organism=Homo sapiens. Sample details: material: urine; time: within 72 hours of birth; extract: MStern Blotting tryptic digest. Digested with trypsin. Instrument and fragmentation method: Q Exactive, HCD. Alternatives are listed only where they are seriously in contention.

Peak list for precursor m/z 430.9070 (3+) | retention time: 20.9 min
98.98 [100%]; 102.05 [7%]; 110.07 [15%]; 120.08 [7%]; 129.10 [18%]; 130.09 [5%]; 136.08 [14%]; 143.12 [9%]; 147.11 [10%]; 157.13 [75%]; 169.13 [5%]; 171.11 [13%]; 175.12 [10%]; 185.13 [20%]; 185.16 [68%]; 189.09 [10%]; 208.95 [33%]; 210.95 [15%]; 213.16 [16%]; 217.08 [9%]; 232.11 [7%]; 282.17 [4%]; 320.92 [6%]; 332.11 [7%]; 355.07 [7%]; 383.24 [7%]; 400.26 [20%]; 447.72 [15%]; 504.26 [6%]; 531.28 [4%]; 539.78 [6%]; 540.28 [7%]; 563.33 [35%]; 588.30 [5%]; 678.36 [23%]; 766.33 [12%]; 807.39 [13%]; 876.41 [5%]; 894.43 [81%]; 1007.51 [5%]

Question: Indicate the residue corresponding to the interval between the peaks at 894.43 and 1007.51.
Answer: Difference 113.08, in line with leucine or isoleucine (L/I) (residue mass 113.08).

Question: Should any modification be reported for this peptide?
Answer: Modifications to report: none.

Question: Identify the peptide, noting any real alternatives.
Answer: IVAISEDYPRK
Estimated probability: 0.99
Alternative assignments: none close

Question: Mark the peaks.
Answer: y1 = 147.11, y3 = 400.26, y4 = 563.33, y4 2+ = 282.17, y5 = 678.36, y6 = 807.39, y7 = 894.43, y7 2+ = 447.72, y8 = 1007.51, y8 2+ = 504.26, y9 2+ = 539.78, b2 = 213.16, y1-H2O = 129.10, y1-NH3 = 130.09, y3-NH3 = 383.24, a2 = 185.16, int(VA-CO) = 143.12, int(AI-CO) = 157.13, int(VA) = 171.11, int(AI) = 185.13, int(SE-CO) = 189.09, int(SE) = 217.08, int(SED) = 332.11, imm(E) = 102.05, imm(Y) = 136.08, y9 2+ 13C = 540.28

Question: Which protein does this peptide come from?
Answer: Desmoglein-2 (DSG2, Q14126), residues 469 to 479.

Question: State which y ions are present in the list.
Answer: y1, y3, y4, y5, y6, y7, y8 and y9.